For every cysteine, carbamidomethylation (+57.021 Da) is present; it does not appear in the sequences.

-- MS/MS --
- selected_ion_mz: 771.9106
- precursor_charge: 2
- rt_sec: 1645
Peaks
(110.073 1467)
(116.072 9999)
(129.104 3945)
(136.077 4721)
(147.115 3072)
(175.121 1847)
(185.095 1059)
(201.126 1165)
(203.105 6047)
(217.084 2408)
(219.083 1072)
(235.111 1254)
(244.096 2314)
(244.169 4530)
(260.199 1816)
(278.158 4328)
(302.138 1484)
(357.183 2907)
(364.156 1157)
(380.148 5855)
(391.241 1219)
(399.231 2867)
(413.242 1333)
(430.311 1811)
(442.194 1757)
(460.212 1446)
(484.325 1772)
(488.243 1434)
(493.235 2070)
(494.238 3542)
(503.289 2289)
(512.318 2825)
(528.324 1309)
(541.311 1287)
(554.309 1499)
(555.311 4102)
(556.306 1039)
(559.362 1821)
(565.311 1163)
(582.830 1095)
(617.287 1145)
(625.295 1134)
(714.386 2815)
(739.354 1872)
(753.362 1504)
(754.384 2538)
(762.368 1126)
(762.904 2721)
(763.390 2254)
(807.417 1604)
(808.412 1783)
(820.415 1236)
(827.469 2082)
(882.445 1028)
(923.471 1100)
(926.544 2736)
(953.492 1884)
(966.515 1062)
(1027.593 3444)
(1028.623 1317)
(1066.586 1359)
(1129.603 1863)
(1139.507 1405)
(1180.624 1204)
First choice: YTNHTVLPEALER - good, 90%
Mods: none; Formula: C68H107N19O22; Calculated monoisotopic mass: 1541.7838 Da; Precursor mass error: +14.8 ppm; Share of listed intensity explained: 18%; Bond coverage: 6 of 12; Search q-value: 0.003
Ions assigned: 175.121 = y1, 714.386 = y6, 827.469 = y7, 926.544 = y8, 1027.593 = y9, 582.830 = y10++, 762.904 = precursor-H2O++, 763.390 = precursor-NH3++, 110.073 = Imm-H, 136.077 = Imm-Y

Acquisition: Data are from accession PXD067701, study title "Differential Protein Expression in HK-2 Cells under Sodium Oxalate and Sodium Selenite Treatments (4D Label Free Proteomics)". The sample was taken from Homo sapiens. Sample conditions: strain: HK-2; material: cells. Proteins were digested with trypsin. The instrument in this experiment was Q Exactive; ions were fragmented by HCD.